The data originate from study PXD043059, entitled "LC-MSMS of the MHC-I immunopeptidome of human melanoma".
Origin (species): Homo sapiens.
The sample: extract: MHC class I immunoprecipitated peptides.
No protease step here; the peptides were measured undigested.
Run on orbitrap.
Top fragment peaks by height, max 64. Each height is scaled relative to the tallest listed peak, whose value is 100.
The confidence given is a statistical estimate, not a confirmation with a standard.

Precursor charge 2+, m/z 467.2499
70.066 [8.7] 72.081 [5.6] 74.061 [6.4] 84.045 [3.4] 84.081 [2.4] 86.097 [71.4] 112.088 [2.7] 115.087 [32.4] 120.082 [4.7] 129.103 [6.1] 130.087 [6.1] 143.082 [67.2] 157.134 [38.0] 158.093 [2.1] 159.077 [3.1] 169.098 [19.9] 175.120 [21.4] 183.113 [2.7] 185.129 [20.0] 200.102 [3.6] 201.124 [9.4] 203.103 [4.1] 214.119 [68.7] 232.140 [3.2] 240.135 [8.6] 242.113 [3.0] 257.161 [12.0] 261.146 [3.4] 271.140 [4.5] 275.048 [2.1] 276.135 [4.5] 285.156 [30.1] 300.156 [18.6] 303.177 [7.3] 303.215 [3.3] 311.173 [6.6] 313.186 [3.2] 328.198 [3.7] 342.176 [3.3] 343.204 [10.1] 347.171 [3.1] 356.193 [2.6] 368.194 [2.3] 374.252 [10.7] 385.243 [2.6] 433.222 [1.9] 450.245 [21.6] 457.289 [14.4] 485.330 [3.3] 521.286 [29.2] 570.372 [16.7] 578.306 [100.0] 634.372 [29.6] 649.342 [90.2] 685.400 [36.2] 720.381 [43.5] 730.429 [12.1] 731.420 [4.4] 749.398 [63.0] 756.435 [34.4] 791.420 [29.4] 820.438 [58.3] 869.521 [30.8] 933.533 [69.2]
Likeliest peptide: AAAAAGAFAGR [confident, 99%]
PTMs: none | Molecular formula: C40H64N14O12 | Monoisotopic mass: 932.4828 Da | Precursor mass error: +2.6 ppm | Bond coverage: 9 of 10 | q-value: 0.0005 | From protein: Solute carrier family 15 member 4 (SLC15A4, Q8N697) | Residues whose order the peaks leave open: none
Identified fragments:
- 175.120: y1
- 232.140: y2
- 303.177: y3
- 450.245: y4
- 521.286: y5
- 261.146: y5²⁺
- 578.306: y6
- 649.342: y7
- 720.381: y8
- 791.420: y9
- 143.082: b2
- 214.119: b3
- 285.156: b4
- 356.193: b5
- 158.093: y1-NH3
- 433.222: y4-NH3
- 115.087: a2
- 257.161: a4
- 328.198: a5
- 200.102: int(AAG)
- 271.140: int(AAAG)
- 276.135: int(GAF)
- 347.171: int(AGAF)
- 112.088: R-NH3 immonium
- 120.082: F immonium